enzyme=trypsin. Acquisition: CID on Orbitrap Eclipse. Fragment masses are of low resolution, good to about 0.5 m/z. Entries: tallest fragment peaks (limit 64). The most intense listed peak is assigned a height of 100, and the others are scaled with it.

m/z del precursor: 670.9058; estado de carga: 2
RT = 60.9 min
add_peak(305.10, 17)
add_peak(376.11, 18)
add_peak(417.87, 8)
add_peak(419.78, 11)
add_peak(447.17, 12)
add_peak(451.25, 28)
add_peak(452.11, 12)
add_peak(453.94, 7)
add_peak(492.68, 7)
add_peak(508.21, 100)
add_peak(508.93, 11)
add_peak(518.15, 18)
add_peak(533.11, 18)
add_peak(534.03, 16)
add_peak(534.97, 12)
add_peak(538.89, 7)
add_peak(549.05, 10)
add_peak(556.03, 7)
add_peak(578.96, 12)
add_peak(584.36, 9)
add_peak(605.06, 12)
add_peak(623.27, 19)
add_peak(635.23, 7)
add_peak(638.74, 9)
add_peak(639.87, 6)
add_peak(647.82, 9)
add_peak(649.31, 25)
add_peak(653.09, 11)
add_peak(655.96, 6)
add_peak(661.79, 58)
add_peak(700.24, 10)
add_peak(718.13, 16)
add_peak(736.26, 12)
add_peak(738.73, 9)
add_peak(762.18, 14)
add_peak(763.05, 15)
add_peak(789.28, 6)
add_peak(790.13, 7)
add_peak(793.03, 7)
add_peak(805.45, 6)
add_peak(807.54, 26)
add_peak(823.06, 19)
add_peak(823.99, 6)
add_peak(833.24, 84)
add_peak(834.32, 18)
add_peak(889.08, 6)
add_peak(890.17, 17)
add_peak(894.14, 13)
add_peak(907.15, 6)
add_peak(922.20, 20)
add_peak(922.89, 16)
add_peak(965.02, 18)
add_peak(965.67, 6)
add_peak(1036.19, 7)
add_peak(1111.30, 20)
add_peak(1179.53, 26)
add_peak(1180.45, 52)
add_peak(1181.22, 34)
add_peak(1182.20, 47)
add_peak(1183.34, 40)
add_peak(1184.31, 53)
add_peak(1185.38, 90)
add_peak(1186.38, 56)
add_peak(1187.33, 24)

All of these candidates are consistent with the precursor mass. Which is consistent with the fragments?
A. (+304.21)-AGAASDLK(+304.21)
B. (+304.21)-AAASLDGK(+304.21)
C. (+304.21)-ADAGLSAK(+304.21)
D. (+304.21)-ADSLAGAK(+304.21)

It's B: (+304.21)-AAASLDGK(+304.21). Matched b and y ions: 4 for A, 14 for B, 4 for C and 7 for D.

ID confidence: high, 99%
Peak assignments: b1 376.11, b2 447.17, y1 451.25, y2 508.21, b3 518.15, y3 623.27, p-H2O^2+ 661.79, b5-H2O 700.24, y4 736.26, b6 833.24, b6 isotope 834.32, b7 890.17, y7 965.67